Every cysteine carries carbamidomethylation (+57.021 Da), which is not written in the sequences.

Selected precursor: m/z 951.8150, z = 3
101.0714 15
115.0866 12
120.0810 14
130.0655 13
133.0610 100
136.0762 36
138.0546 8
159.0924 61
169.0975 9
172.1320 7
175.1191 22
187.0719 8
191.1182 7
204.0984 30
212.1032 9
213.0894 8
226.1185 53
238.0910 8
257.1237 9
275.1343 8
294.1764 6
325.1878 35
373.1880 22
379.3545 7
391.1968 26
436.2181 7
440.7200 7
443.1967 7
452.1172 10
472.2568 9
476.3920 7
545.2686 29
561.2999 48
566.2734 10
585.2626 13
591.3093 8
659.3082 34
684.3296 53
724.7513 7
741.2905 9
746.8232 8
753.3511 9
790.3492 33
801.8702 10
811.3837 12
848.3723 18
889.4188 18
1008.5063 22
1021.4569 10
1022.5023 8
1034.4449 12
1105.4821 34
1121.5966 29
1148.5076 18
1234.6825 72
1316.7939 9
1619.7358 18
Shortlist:
1) TRPDDVPVQLLPQFVQMVMNGPTDR [confident, 99%]
PTMs: none | Error: -2.9 ppm | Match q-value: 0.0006 | Protein's organism: Trypanosoma brucei | Neutral mass: 2852.423 Da | Order not shown by the fragments: T1-D5, P7-Q9, P12-V15, Q16-M17, G21-P22, T23-D24
Identified fragments:
101.0714: imm Q
120.0810: imm F
175.1191: y1
226.1185: internal-PQ
325.1878: internal-PVQ
373.1880: y3-18
391.1968: y3
472.2568: internal-PQFV
545.2686: y5
561.2999: b10^2
585.2626: b5
659.3082: y6
684.3296: b6
753.3511: y13-17^2
790.3492: y7
801.8702: y14-17^2
889.4188: y8
1008.5063: b9
1121.5966: b10
1148.5076: y10
1234.6825: b11

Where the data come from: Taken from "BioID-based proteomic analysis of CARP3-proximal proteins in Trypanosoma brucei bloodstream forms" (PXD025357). Taxon: Trypanosoma brucei. The sample: material: cells; time: bloodstream form. The protease used was trypsin. The measurements were made on Q Exactive. The peak lists were processed by MaxQuant, which moves fragments of known charge to their 1+ m/z.